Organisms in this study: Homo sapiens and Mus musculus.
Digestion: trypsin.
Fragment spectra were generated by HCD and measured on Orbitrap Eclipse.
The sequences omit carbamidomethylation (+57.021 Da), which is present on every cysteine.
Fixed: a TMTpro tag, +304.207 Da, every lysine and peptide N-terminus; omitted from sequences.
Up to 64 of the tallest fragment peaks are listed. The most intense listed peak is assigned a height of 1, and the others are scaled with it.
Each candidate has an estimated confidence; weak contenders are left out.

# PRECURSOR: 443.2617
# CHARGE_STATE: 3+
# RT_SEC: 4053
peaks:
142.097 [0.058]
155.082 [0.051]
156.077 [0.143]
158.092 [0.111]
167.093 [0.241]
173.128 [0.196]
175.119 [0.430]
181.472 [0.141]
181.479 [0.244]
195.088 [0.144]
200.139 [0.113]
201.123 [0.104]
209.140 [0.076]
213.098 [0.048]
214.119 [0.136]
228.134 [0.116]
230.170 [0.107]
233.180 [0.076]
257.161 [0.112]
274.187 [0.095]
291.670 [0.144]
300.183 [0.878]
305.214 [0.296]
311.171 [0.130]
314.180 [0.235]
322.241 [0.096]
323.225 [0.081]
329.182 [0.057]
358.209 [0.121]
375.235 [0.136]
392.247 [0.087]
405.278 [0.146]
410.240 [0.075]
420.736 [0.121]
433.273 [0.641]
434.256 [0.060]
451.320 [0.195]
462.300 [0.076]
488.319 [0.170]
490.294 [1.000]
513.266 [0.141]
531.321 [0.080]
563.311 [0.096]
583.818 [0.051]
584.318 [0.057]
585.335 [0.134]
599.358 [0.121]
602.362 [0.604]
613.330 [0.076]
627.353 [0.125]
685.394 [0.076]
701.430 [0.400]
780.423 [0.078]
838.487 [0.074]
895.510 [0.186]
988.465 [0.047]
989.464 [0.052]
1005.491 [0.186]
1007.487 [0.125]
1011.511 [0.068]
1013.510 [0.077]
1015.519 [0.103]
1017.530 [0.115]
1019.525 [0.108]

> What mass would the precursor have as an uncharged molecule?
By the relation M = (m/z − 1.00728) × 3, M is 1326.763 Da.

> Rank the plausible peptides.
QGHVNLTVR, 99%

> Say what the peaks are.
490.294 b2, 433.273 b1, 602.362 y5, 175.119 y1, 701.430 y6, 305.214 whole tag, 167.093 int GH-CO, 314.180 b3 2+, 173.128 int TV-CO, 895.510 y8, 488.319 y4, 405.278 a1, 195.088 int GH, 214.119 int VN, 375.235 y3, 585.335 y5-NH3, 311.171 int NLT-H2O, 627.353 b3, 599.358 a3, 358.209 y3-NH3, 420.736 b5 2+, 228.134 int NL, 200.139 int NL-CO, 257.161 y2-NH3, 158.092 y1-NH3, 201.123 int TV, 274.187 y2, 462.300 a2, 838.487 y7, 329.182 int NLT

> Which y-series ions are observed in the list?
y1, y2, y3, y4, y5, y6, y7 and y8.

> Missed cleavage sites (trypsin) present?
Zero.

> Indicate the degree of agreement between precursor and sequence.
The theoretical value, m/z 443.2637, yields a relative error of -4.5 ppm.